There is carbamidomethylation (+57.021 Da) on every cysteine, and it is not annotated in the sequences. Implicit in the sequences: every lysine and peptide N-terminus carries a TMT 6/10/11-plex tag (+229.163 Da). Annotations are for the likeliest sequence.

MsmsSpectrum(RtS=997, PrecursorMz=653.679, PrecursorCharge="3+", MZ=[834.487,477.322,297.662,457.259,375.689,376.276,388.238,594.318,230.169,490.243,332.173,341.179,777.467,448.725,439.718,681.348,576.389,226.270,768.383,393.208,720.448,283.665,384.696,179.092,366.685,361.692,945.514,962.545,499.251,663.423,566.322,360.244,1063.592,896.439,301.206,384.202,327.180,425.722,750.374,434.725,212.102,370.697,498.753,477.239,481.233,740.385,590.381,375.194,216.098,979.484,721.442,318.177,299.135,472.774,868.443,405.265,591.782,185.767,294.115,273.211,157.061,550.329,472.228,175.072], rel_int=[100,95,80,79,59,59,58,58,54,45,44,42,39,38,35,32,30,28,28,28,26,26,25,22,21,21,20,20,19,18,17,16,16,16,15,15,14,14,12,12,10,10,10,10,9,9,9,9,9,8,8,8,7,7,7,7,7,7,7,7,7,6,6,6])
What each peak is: 157.061: internal-SS[Dehydrated], 175.072: internal-SS, 216.098: internal-SQ, 230.169: whole tag, 273.211: a1, 297.662: b4^2+, 301.206: b1, 332.173: b5-18^2+, 341.179: b5^2+, 360.244: a2, 375.689: b6-18^2+, 376.276: y1, 384.696: b6^2+, 388.238: b2, 439.718: b7-18^2+, 448.725: b7^2+, 457.259: b3, 472.774: y8-18^2+, 477.322: y2, 490.243: b8-18^2+, 499.251: b8^2+, 566.322: a4, 576.389: y3, 591.782: b10^2+, 594.318: b4, 663.423: y4, 681.348: b5, 720.448: y5, 740.385: a6, 750.374: b6-18, 768.383: b6, 777.467: y6, 834.487: y7, 868.443: a7, 896.439: b7, 945.514: y8-17, 962.545: y8, 979.484: b8-18, 1063.592: y9
First choice: ASS[Dehydrated]HSSQTQGGGSVTK (confidence 0.75); alternatively AS[Dehydrated]SHSSQTQGGGSVTK (confidence 0.05)
The fragments leave the site open.
Taxon: Homo sapiens

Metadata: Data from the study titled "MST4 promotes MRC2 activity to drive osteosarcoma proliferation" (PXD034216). Sampled organism(s): Homo sapiens. Experimental condition: strain: SaOS-2; material: osteosarcoma cells; tmt mix: MST4 overexpression and empty vector control, three replicates each. Peptides were produced with trypsin as the protease. Fragmentation was carried out by HCD, with Orbitrap Fusion as the instrument.